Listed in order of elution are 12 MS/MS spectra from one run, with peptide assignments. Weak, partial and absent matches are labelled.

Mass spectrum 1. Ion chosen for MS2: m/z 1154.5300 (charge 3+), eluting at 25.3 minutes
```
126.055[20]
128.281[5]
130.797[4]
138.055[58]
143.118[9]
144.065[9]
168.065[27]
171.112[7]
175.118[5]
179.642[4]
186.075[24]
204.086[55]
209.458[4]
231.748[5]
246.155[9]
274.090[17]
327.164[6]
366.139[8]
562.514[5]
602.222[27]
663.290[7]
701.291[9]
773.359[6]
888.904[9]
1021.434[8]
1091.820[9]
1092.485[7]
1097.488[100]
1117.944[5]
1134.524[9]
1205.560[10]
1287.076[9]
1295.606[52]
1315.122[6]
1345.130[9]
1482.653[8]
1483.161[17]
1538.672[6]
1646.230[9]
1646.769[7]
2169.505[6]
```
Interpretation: AVPTQC[+57.0215]DVPPNSRFDC[+57.0215]APDKAITQEQC[+57.0215]EAR via the M+1 peak
P(correct): 0.90
Explained intensity: 51%
Protein's organism: Homo sapiens
Matched peaks: 175.118 is y1 | 246.155 is y2 | 663.290 is y5 | 1021.434 is y8 | 1134.524 is y9 | 1205.560 is y10 | 773.359 is y13 2+ | 888.904 is y15 2+ | 1295.606 is y22 2+ | 1345.130 is y23 2+ | 1482.653 is y25 2+ | 1097.488 is y28 3+ | 171.112 is b2 | 1287.076 is y22-NH3 2+ | 143.118 is a2 | 327.164 is int PTQ | 602.222 is int PTQC[+57.0215]D | 701.291 is int PTQC[+57.0215]DV | 1483.161 is y25 2+ 13C

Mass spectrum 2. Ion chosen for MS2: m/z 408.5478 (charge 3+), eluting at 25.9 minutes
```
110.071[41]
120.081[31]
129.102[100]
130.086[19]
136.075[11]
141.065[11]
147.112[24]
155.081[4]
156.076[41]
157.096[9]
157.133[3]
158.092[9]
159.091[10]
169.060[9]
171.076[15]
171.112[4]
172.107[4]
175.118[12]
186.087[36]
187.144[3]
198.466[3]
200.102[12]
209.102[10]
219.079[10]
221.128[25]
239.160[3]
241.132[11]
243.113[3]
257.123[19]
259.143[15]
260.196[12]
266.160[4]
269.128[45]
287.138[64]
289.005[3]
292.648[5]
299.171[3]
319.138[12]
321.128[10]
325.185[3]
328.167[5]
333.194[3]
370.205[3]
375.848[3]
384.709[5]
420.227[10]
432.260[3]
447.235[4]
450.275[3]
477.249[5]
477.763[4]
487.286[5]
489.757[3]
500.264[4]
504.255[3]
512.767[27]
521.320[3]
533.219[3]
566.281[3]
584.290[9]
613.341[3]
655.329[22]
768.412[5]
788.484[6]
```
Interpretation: [+43.0058]-GVANALAHKYH
P(correct): 0.99
Explained intensity: 31%
Matched peaks: 156.076 is y1 | 319.138 is y2 | 447.235 is y3 | 584.290 is y4 | 292.648 is y4 2+ | 655.329 is y5 | 328.167 is y5 2+ | 768.412 is y6 | 384.709 is y6 2+ | 420.227 is y7 2+ | 477.249 is y8 2+ | 512.767 is y9 2+ | 200.102 is b2 | 566.281 is y4-H2O | 504.255 is y9-NH3 2+ | 172.107 is a2 | 257.123 is int ANA | 299.171 is int NAL | 370.205 is int ANAL | 110.071 is Imm-H | 136.075 is Imm-Y

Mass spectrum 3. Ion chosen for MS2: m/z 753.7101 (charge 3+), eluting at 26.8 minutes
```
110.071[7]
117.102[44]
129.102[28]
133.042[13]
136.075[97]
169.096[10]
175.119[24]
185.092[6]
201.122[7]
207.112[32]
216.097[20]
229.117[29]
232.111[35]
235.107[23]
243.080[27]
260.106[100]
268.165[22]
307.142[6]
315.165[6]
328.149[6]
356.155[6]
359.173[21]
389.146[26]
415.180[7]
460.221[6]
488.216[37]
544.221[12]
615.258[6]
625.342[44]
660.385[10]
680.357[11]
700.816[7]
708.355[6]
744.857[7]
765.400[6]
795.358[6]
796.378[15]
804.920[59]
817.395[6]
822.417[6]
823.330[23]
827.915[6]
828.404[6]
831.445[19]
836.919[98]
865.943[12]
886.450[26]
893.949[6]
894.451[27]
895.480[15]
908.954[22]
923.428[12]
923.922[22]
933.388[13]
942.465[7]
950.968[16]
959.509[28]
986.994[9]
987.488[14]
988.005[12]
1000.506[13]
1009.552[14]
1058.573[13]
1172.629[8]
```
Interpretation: VC[+57.0215]VEVPSETEAVQGNPM[+15.9949]KLR
P(correct): 0.99
Explained intensity: 46%
Protein's organism: Homo sapiens
Matched peaks: 175.119 is y1 | 660.385 is y5 | 831.445 is y7 | 959.509 is y8 | 1058.573 is y9 | 680.357 is y12 2+ | 836.919 is y15 2+ | 886.450 is y16 2+ | 950.968 is y17 2+ | 1000.506 is y18 2+ | 260.106 is b2 | 359.173 is b3 | 488.216 is b4 | 804.920 is y15-CH4SO 2+ | 827.915 is y15-H2O 2+ | 828.404 is y15-NH3 2+ | 232.111 is a2 | 460.221 is a4 | 389.146 is int C[+57.0215]VE | 415.180 is int PSET | 544.221 is int PSETE | 615.258 is int PSETEA | 133.042 is Imm-C(cam)

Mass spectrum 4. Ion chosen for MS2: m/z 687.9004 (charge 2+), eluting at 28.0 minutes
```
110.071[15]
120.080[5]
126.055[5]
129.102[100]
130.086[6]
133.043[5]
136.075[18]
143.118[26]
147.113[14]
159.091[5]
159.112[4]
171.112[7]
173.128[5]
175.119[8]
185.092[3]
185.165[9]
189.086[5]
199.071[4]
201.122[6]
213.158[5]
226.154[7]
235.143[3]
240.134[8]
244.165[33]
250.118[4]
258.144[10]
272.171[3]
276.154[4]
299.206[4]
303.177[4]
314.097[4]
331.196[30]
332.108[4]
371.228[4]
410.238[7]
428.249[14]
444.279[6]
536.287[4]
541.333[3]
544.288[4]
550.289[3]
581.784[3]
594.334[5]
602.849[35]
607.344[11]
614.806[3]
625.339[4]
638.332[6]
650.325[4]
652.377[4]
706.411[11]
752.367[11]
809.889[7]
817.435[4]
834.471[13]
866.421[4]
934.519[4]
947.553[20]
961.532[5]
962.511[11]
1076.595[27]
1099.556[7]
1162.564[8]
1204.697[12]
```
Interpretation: AVKELQVYISPK
P(correct): 0.99
Explained intensity: 70%
Protein's organism: Homo sapiens
Matched peaks: 147.113 is y1 | 244.165 is y2 | 331.196 is y3 | 444.279 is y4 | 607.344 is y5 | 706.411 is y6 | 834.471 is y7 | 947.553 is y8 | 1076.595 is y9 | 1204.697 is y10 | 602.849 is y10 2+ | 652.377 is y11 2+ | 171.112 is b2 | 299.206 is b3 | 428.249 is b4 | 541.333 is b5 | 129.102 is y1-H2O | 130.086 is y1-NH3 | 226.154 is y2-H2O | 594.334 is y10-NH3 2+ | 410.238 is b4-H2O | 143.118 is a2 | 173.128 is int IS-CO | 185.092 is int SP | 201.122 is int IS | 240.134 is int KE-H2O | 258.144 is int KE | 371.228 is int KEL | 136.075 is Imm-Y

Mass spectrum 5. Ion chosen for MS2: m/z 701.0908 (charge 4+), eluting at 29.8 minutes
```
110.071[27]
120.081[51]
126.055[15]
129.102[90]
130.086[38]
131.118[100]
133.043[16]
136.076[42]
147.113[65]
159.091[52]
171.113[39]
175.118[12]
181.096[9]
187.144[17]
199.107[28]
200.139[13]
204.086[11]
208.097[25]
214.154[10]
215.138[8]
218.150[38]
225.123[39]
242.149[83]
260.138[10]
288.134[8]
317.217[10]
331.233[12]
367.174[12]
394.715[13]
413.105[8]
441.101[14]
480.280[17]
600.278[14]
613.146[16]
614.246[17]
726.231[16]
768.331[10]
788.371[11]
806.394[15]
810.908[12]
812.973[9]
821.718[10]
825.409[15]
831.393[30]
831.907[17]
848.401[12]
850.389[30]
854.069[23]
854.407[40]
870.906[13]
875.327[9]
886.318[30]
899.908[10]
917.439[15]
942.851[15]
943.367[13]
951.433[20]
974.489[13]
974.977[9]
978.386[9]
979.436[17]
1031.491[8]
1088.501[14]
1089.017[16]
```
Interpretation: LQPTWNDLGDKYNSM[+15.9949]EDAKVYVAK
P(correct): 0.90
Explained intensity: 41%
Protein's organism: Homo sapiens
Matched peaks: 147.113 is y1 | 218.150 is y2 | 317.217 is y3 | 480.280 is y4 | 917.439 is y16 2+ | 1031.491 is y18 2+ | 821.718 is y21 3+ | 854.069 is y22 3+ | 242.149 is b2 | 129.102 is y1-H2O | 130.086 is y1-NH3 | 200.139 is y2-H2O | 225.123 is b2-NH3 | 214.154 is a2 | 136.076 is Imm-Y | 159.091 is Imm-W | 854.407 is y22 3+ 13C

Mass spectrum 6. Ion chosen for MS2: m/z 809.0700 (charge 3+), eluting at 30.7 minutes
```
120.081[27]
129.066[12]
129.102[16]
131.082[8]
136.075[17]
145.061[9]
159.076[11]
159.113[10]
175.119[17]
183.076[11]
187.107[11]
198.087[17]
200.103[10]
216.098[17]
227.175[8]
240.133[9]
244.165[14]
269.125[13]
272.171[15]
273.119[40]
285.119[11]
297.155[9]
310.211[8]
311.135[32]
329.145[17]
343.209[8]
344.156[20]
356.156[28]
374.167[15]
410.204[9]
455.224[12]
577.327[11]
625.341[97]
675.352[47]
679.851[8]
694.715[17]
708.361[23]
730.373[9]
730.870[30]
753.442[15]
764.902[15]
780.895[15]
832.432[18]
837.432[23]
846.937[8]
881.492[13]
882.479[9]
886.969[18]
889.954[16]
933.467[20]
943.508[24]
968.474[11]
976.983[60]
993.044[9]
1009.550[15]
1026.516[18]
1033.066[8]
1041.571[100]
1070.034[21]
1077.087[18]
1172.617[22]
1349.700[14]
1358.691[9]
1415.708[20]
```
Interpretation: ASQSVSSSYLAWYQ[+0.9840]QKPGLAPR
P(correct): 0.45
Other contenders: ASQSVSSSYLAWYQQ[+0.9840]KPGLAPR (confidence 0.40)
The site of the modification is ambiguous.
Protein's organism: Homo sapiens
Matched peaks (best match): 175.119 is y1 | 272.171 is y2 | 343.209 is y3 | 1415.708 is y12 | 708.361 is y12 2+ | 764.902 is y13 2+ | 889.954 is y15 2+ | 933.467 is y16 2+ | 976.983 is y17 2+ | 1026.516 is y18 2+ | 1070.034 is y19 2+ | 159.076 is b2 | 374.167 is b4 | 968.474 is y17-NH3 2+ | 269.125 is b3-H2O | 356.156 is b4-H2O | 455.224 is b5-H2O | 131.082 is a2 | 136.075 is Imm-Y

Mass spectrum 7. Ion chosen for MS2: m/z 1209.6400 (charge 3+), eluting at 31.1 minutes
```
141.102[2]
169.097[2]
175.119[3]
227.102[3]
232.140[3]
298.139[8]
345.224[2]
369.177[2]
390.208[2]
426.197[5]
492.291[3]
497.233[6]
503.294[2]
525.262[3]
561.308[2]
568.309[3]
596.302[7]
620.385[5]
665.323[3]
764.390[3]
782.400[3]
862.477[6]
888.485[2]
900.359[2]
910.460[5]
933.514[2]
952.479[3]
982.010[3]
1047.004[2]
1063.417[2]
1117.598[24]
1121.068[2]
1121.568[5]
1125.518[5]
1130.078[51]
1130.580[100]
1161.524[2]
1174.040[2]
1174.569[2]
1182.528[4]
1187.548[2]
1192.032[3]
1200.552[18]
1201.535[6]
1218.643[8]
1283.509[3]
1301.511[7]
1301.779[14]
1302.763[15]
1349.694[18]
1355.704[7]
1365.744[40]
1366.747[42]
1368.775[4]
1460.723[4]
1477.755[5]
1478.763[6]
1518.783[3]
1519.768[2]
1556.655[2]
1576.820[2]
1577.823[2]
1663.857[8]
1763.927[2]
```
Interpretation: M[+15.9949]GLALLGVLGDLQAAPEAQVSVQPNFQQDKFLGR
P(correct): 0.90
Explained intensity: 46%
Protein's organism: Homo sapiens
Matched peaks: 175.119 is y1 | 232.140 is y2 | 345.224 is y3 | 492.291 is y4 | 620.385 is y5 | 1349.694 is y11 | 1477.755 is y12 | 1576.820 is y13 | 1663.857 is y14 | 1130.078 is y20 2+ | 1121.568 is y9-NH3 | 1460.723 is y12-NH3 | 1121.068 is y20-H2O 2+ | 298.139 is int APE | 369.177 is int AAPE | 426.197 is int PEAQ | 525.262 is int PEAQV | 1130.580 is y20 2+ 13C | 1478.763 is y12 13C | 1577.823 is y13 13C

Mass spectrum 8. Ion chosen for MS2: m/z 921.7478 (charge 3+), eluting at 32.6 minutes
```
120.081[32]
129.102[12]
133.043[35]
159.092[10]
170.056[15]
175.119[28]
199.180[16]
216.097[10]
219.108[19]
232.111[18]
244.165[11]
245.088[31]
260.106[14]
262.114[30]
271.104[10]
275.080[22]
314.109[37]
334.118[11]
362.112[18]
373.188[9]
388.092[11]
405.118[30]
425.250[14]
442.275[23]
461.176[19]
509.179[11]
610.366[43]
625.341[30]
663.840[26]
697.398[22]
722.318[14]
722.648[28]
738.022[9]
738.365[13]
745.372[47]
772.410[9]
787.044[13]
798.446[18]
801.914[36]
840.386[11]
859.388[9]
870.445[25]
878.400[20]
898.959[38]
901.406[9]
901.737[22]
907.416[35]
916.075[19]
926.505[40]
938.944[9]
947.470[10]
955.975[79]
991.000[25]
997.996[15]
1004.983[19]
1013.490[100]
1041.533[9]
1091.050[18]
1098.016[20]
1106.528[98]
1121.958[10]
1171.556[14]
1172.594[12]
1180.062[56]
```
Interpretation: [+43.0058]-SGGC[+57.0215]FWDNGHLYREDQTSPAPGLR
P(correct): 0.99
Explained intensity: 65%
Protein's organism: Homo sapiens
Matched peaks: 175.119 is y1 | 442.275 is y4 | 610.366 is y6 | 697.398 is y7 | 798.446 is y8 | 926.505 is y9 | 1041.533 is y10 | 663.840 is y12 2+ | 745.372 is y13 2+ | 801.914 is y14 2+ | 870.445 is y15 2+ | 898.959 is y16 2+ | 955.975 is y17 2+ | 1013.490 is y18 2+ | 1106.528 is y19 2+ | 1180.062 is y20 2+ | 840.386 is y21 3+ | 878.400 is y23 3+ | 245.088 is b3 | 405.118 is b4 | 425.250 is y4-NH3 | 947.470 is y17-NH3 2+ | 1004.983 is y18-NH3 2+ | 1098.016 is y19-NH3 2+ | 1171.556 is y20-NH3 2+ | 170.056 is b2-H2O | 916.075 is parent-NH3 3+ | 275.080 is int GGC[+57.0215] | 120.081 is Imm-F | 133.043 is Imm-C(cam) | 159.092 is Imm-W

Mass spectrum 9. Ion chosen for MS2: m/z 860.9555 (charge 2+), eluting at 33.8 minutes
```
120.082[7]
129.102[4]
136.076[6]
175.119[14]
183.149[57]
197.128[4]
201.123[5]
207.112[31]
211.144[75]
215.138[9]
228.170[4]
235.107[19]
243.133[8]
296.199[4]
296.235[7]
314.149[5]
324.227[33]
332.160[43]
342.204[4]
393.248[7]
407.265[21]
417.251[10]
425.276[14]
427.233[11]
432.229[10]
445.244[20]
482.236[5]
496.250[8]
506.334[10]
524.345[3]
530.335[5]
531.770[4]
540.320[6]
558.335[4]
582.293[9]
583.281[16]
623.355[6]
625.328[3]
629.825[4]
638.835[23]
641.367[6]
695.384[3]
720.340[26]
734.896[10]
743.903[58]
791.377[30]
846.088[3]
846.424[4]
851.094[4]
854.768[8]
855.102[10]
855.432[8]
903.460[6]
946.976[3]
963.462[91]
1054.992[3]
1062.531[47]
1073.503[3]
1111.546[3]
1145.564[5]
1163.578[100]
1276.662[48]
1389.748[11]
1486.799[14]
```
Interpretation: SFPIITVTAAHSGTYR
P(correct): 0.99
Explained intensity: 85%
Protein's organism: Homo sapiens
Matched peaks: 175.119 is y1 | 496.250 is y4 | 583.281 is y5 | 720.340 is y6 | 791.377 is y7 | 963.462 is y9 | 482.236 is y9 2+ | 1062.531 is y10 | 531.770 is y10 2+ | 1163.578 is y11 | 582.293 is y11 2+ | 1276.662 is y12 | 638.835 is y12 2+ | 1389.748 is y13 | 1486.799 is y14 | 743.903 is y14 2+ | 235.107 is b2 | 332.160 is b3 | 445.244 is b4 | 1145.564 is y11-H2O | 629.825 is y12-H2O 2+ | 734.896 is y14-H2O 2+ | 314.149 is b3-H2O | 427.233 is b4-H2O | 540.320 is b5-H2O | 641.367 is b6-H2O | 207.112 is a2 | 417.251 is a4 | 183.149 is int PI-CO | 197.128 is int IT-H2O | 201.123 is int TV | 211.144 is int PI | 215.138 is int IT | 324.227 is int PII | 425.276 is int PIIT | 524.345 is int PIITV | 120.082 is Imm-F | 136.076 is Imm-Y

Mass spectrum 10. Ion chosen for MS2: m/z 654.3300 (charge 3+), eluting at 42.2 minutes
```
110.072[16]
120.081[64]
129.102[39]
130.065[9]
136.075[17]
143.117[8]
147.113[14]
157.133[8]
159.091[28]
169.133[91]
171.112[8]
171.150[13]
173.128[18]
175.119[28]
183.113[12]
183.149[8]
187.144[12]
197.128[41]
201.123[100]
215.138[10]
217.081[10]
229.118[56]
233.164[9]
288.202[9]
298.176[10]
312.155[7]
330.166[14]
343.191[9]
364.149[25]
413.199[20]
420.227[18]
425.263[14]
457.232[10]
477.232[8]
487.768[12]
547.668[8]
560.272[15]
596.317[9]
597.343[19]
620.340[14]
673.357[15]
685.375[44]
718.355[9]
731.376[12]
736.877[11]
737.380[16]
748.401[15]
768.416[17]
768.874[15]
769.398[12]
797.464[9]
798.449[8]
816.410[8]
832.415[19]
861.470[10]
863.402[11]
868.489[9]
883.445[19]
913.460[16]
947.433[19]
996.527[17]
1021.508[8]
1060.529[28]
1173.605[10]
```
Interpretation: VEPVTDFLLDM[+15.9949]PYHIR
P(correct): 0.99
Explained intensity: 64%
Protein's organism: Homo sapiens
Matched peaks: 175.119 is y1 | 288.202 is y2 | 425.263 is y3 | 685.375 is y5 | 343.191 is y5 2+ | 832.415 is y6 | 947.433 is y7 | 1060.529 is y8 | 1173.605 is y9 | 718.355 is y11 2+ | 768.874 is y12 2+ | 229.118 is b2 | 768.416 is y6-CH4SO | 736.877 is y12-CH4SO 2+ | 883.445 is b8-H2O | 996.527 is b9-H2O | 201.123 is a2 | 298.176 is a3 | 169.133 is int PV-CO | 197.128 is int PV | 217.081 is int TD | 364.149 is int TDF | 413.199 is int PVTD | 477.232 is int TDFL | 560.272 is int PVTDF | 673.357 is int PVTDFL | 110.072 is Imm-H | 120.081 is Imm-F | 136.075 is Imm-Y | 737.380 is y12-CH4SO 2+ 13C

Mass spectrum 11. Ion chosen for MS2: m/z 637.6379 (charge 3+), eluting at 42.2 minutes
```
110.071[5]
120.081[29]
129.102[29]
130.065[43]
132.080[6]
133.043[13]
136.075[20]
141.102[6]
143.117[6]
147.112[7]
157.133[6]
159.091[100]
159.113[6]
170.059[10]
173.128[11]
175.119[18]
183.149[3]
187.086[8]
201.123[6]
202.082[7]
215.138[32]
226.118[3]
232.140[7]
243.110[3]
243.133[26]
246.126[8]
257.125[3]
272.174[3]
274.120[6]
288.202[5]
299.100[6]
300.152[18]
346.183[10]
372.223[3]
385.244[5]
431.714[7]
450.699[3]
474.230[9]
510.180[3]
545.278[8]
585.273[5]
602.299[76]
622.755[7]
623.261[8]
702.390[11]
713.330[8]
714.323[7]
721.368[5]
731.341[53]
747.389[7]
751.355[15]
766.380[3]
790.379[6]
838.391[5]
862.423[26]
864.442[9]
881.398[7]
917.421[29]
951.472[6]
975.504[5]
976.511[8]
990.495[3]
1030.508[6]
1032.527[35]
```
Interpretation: [+43.0058]-SIKYWC[+57.0215]LWEGAQNGR
P(correct): 0.99
Explained intensity: 47%
Protein's organism: Homo sapiens
Matched peaks: 175.119 is y1 | 232.140 is y2 | 346.183 is y3 | 545.278 is y5 | 602.299 is y6 | 731.341 is y7 | 917.421 is y8 | 1030.508 is y9 | 372.223 is b3 | 721.368 is b5 | 881.398 is b6 | 585.273 is y6-NH3 | 713.330 is y7-H2O | 450.699 is y8-NH3 2+ | 226.118 is b2-H2O | 243.110 is int QN | 246.126 is int C[+57.0215]L-CO | 257.125 is int GAQ | 274.120 is int C[+57.0215]L | 510.180 is int YWC[+57.0215] | 623.261 is int YWC[+57.0215]L | 133.043 is Imm-C(cam) | 136.075 is Imm-Y | 159.091 is Imm-W

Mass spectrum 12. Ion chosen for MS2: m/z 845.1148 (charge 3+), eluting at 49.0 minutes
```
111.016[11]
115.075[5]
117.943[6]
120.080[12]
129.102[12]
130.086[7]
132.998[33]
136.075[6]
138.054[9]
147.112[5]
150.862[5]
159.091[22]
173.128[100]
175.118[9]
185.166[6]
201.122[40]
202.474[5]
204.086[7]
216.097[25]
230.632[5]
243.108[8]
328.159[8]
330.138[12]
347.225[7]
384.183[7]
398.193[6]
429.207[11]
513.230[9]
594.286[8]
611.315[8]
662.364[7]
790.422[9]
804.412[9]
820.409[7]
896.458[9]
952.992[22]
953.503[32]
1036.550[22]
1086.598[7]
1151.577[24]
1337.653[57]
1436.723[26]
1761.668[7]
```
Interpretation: SITNNVIGQGLVWDFVQSNWKK
P(correct): 0.90
Explained intensity: 70%
Protein's organism: Homo sapiens
Matched peaks: 147.112 is y1 | 662.364 is y5 | 790.422 is y6 | 1036.550 is y8 | 1151.577 is y9 | 1337.653 is y10 | 1436.723 is y11 | 896.458 is y15 2+ | 952.992 is y16 2+ | 201.122 is b2 | 129.102 is y1-H2O | 130.086 is y1-NH3 | 513.230 is b5-NH3 | 611.315 is b6-H2O | 173.128 is a2 | 216.097 is int TN | 243.108 is int GQG | 328.159 is int NNV | 330.138 is int TNN | 429.207 is int TNNV | 120.080 is Imm-F | 159.091 is Imm-W

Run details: Origin (species): Homo sapiens. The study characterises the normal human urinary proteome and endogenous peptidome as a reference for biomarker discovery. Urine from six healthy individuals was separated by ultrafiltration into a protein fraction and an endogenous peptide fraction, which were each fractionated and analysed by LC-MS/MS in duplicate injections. Ion dissociation was performed by HCD.